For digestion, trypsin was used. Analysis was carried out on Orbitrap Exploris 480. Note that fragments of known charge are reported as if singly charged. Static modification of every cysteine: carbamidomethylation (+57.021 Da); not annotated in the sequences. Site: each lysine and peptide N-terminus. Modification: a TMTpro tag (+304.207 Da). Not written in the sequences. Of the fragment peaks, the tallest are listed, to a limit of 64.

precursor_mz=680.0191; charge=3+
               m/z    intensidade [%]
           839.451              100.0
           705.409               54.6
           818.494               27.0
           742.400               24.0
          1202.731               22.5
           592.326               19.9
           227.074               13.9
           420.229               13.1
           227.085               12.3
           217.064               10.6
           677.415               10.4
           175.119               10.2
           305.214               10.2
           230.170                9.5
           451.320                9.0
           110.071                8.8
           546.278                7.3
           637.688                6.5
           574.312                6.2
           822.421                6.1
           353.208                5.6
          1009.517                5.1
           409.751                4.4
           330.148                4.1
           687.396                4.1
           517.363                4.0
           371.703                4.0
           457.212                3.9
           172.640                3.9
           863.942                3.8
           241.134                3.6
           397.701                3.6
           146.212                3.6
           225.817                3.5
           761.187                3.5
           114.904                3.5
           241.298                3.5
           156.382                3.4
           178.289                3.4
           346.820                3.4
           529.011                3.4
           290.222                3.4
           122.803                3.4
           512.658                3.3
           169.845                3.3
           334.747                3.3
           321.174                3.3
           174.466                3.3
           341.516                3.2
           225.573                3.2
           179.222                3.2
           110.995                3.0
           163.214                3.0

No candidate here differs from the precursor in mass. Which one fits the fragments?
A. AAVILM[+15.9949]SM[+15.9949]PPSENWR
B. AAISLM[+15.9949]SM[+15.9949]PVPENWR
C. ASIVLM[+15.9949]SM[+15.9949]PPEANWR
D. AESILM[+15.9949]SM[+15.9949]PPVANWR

Option D: AESILM[+15.9949]SM[+15.9949]PPVANWR. Matched b and y fragment ions: 1 for A, 1 for B, 2 for C and 9 for D.

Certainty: 0.99
Labelled peaks:
175.119,y1
305.214,cleaved tag
371.703,y6^2
420.229,y7^2
546.278,y4
574.312,b3-H2O
592.326,b3
677.415,a4
687.396,b4-H2O
705.409,b4
742.400,y6
818.494,b5
822.421,y7-NH3
839.451,y7
1009.517,y9-CH4SO